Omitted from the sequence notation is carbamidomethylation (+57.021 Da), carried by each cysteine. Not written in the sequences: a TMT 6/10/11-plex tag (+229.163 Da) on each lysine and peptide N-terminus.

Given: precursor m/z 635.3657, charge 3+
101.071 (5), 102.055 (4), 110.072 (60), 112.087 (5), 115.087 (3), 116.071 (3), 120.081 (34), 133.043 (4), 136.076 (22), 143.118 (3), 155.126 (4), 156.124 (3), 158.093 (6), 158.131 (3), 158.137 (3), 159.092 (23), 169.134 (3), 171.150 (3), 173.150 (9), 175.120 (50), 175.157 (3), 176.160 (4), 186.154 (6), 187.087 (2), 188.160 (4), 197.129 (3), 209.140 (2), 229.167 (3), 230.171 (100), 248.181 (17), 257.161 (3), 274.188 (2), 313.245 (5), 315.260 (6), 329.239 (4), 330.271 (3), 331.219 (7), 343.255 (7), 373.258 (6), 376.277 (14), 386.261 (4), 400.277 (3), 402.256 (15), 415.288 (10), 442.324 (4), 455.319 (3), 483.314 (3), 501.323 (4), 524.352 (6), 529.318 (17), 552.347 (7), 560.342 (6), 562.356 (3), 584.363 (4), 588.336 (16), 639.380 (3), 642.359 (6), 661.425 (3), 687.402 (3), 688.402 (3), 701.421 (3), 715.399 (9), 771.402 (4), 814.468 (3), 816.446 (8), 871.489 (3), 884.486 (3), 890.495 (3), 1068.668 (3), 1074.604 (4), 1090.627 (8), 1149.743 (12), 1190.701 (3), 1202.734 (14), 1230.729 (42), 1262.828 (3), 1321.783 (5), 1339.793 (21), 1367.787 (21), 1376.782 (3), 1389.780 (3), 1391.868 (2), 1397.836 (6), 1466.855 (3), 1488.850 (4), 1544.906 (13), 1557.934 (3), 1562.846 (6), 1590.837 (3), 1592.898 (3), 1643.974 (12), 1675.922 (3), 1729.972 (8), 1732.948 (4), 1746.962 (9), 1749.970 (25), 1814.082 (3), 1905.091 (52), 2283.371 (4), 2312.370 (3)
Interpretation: LGEWVGLCKIDR
Posterior probability: 99%
Not ruled out: nothing close
PTMs: only the fixed ones
Molecular formula: C80[13C]8H144N20[15N]2O22S
Protein's organism: Homo sapiens
Residues whose order the peaks leave open: L7-D11
Identified fragments: 175.12: y1, 1090.63: y7, 343.26: b1, 400.28: b2, 529.32: b3, 715.40: b4, 814.47: b5, 871.49: b6, 1729.97: b11, 158.09: y1-NH3, 315.26: a1, 501.32: a3, 687.40: a4, 102.06: E immonium, 112.09: R-NH3 immonium, 133.04: C(cam) immonium, 159.09: W immonium, 230.17: whole tag

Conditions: Derived from Homo sapiens. Recorded for this sample: strain: iPSC line with NKX2-1 GFP and SFTPC tdTomato reporters; material: iPSC-derived alveolar epithelial type 2 cells; genotype: doxycycline-inducible KRAS G12D in AAVS1; extract: whole proteome; tmt mix: doxycycline vs vehicle. Digestion was done with trypsin. The instrument in this experiment was Q Exactive HF-X. Peaks come from MaxQuant's processed lists, in which most multiply charged fragments are given as 1+.